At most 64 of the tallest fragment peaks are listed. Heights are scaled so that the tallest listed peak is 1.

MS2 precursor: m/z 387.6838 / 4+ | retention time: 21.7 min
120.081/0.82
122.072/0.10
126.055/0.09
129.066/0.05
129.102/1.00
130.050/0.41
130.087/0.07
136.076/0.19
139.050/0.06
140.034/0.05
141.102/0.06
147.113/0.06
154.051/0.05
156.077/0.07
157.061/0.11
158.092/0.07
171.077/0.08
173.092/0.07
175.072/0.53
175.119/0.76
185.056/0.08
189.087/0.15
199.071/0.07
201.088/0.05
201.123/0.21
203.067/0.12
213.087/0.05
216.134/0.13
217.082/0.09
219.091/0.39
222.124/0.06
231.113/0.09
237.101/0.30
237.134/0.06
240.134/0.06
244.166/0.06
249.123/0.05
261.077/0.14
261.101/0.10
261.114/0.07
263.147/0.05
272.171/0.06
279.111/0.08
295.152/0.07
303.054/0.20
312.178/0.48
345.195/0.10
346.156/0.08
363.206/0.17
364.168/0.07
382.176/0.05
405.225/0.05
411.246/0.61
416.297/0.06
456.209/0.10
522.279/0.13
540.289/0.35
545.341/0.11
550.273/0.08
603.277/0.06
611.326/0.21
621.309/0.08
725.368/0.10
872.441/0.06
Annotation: y1 +R = 175.119, y2 +H = 312.178, y3 +V = 411.246, y4 +E = 540.289, y5 +A = 611.326, y6 +N = 725.368, y7 +F = 872.441, b2 +DS = 203.067, y1-NH3 = 158.092, y2-NH3 = 295.152, y4-H2O = 522.279, b2-H2O = 185.056, a2 = 175.072, int. AE-CO = 173.092, int. SE-CO = 189.087, int. SE-H2O = 199.071, int. AE = 201.088, int. SK = 216.134, int. SE = 217.082, int. VH = 237.134, Imm-F = 120.081
Peptide candidates:
* DSESKEFNAEVHR	confident, 99%
Monoisotopic mass: 1546.7012 Da | Intensity explained: 48% | Bonds covered: 8 of 12 | Organism: Homo sapiens | Neutral mass: 1546.706 Da | Specificity: one end was not made by the enzyme | Order taken from the database: D1-S2, E3-E6

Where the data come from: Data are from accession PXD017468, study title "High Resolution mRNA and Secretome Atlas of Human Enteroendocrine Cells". The sample was obtained from Homo sapiens. Human gut organoids were induced to form enteroendocrine cells by transient NEUROG3 expression to map the hormones and peptides these cells secrete. Conditioned media from forskolin-stimulated organoids were split by a 10 kDa filter, and the endogenous peptide filtrate was analysed by LC-MS. Ileal enteroendocrine organoid secretomes are compared with control organoids in triplicate. Peptides were produced with trypsin as the protease. Spectra from Q Exactive HF, fragmentation method HCD.